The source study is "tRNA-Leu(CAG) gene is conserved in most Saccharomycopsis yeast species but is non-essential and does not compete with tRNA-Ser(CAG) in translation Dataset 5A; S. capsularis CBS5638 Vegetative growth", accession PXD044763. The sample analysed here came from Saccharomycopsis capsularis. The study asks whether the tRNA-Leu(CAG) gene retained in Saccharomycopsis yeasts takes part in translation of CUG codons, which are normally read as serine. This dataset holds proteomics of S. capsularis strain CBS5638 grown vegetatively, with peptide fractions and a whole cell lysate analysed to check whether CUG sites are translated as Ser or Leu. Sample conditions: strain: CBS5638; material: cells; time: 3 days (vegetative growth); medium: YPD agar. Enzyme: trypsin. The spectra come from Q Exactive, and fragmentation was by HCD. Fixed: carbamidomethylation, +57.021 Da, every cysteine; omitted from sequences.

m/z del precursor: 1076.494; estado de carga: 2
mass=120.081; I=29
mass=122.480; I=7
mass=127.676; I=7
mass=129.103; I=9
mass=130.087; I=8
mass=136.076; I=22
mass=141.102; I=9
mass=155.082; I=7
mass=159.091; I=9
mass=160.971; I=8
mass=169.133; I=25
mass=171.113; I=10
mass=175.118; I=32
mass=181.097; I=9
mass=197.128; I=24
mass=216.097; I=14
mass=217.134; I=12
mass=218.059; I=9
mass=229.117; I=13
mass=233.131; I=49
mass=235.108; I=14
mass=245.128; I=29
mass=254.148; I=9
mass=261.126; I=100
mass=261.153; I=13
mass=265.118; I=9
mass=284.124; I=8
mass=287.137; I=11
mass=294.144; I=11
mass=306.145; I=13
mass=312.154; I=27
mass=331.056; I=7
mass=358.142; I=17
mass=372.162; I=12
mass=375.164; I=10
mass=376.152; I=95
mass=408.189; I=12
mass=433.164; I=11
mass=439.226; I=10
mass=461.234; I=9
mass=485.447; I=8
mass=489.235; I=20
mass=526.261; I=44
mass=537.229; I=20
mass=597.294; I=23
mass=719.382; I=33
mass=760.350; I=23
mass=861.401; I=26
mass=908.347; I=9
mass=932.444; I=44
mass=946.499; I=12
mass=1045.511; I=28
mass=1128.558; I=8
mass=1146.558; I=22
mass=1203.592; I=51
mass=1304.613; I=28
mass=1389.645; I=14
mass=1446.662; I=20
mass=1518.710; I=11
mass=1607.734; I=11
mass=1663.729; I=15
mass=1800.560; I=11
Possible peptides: {"M(+15.99)LDLGCGWGTLATYASYTR": 0.99}
Modified residues: oxidation on M1; Monoisotopic mass: 2150.9765 Da; Explained intensity: 64%; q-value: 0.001; Source protein: sphingolipid C(9)-methyltransferase (DASC09_027870, A0AAV5QLG9); Location: 253-271; Observed mass: 2150.973 Da; Residues whose order the peaks leave open: M1-L2, G5-C6, Y17-T18
Ions assigned:
mass=120.081; I=29; id=?
mass=122.480; I=7; id=?
mass=127.676; I=7; id=?
mass=129.103; I=9; id=?
mass=130.087; I=8; id=?
mass=136.076; I=22; id=imm. Y
mass=141.102; I=9; id=?
mass=155.082; I=7; id=?
mass=159.091; I=9; id=imm. W
mass=160.971; I=8; id=?
mass=169.133; I=25; id=?
mass=171.113; I=10; id=internal LG
mass=175.118; I=32; id=y1
mass=181.097; I=9; id=?
mass=197.128; I=24; id=b2-CH4SO
mass=216.097; I=14; id=?
mass=217.134; I=12; id=?
mass=218.059; I=9; id=internal GC
mass=229.117; I=13; id=internal LD
mass=233.131; I=49; id=a2
mass=235.108; I=14; id=internal YA
mass=245.128; I=29; id=?
mass=254.148; I=9; id=?
mass=261.126; I=100; id=b2
mass=261.153; I=13; id=?
mass=265.118; I=9; id=internal TY
mass=284.124; I=8; id=?
mass=287.137; I=11; id=?
mass=294.144; I=11; id=?
mass=306.145; I=13; id=?
mass=312.154; I=27; id=b3-CH4SO
mass=331.056; I=7; id=?
mass=358.142; I=17; id=b3-H2O
mass=372.162; I=12; id=?
mass=375.164; I=10; id=?
mass=376.152; I=95; id=b3
mass=408.189; I=12; id=?
mass=433.164; I=11; id=?
mass=439.226; I=10; id=y3
mass=461.234; I=9; id=?
mass=485.447; I=8; id=?
mass=489.235; I=20; id=b4
mass=526.261; I=44; id=y4
mass=537.229; I=20; id=?
mass=597.294; I=23; id=y5
mass=719.382; I=33; id=?
mass=760.350; I=23; id=y6
mass=861.401; I=26; id=y7
mass=908.347; I=9; id=?
mass=932.444; I=44; id=y8
mass=946.499; I=12; id=?
mass=1045.511; I=28; id=y9
mass=1128.558; I=8; id=y10-H2O
mass=1146.558; I=22; id=y10
mass=1203.592; I=51; id=y11
mass=1304.613; I=28; id=?
mass=1389.645; I=14; id=y12
mass=1446.662; I=20; id=y13
mass=1518.710; I=11; id=?
mass=1607.734; I=11; id=?
mass=1663.729; I=15; id=y15
mass=1800.560; I=11; id=?